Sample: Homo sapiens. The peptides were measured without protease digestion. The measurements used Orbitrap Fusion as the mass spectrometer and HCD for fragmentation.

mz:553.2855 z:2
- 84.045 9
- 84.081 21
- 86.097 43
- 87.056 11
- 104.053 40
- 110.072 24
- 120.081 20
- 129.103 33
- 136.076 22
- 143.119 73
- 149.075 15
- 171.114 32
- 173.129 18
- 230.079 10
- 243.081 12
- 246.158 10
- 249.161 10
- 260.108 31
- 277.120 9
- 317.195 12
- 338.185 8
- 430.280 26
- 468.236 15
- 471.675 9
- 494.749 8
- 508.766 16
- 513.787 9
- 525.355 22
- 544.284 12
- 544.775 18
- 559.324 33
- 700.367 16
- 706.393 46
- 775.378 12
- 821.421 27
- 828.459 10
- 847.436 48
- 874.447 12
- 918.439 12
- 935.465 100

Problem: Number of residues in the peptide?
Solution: It has 10 residues.

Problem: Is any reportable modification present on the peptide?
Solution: The answer is no.

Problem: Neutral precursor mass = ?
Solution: 1104.556 Da, the result of (m/z minus 1.00728) times 2.

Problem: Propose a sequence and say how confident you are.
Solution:
1. AVNDFELARA, 99%

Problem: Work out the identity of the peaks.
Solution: {"84.045": "imm(E-H2O)", "86.097": "imm(L/I)", "87.056": "imm(N)", "120.081": "imm(F)", "143.119": "a2", "171.114": "b2", "230.079": "internal ND", "246.158": "y2", "277.120": "internal FE", "317.195": "y3", "430.280": "y4", "468.236": "y8++", "508.766": "b9++", "544.284": "prec-H2O++", "544.775": "prec-NH3++", "559.324": "y5", "706.393": "y6", "821.421": "y7", "918.439": "y8-NH3", "935.465": "y8"}

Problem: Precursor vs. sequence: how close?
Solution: Since the calculated m/z is 553.2855, the error works out to +0.1 ppm.

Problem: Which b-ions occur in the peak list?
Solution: b2 and b9.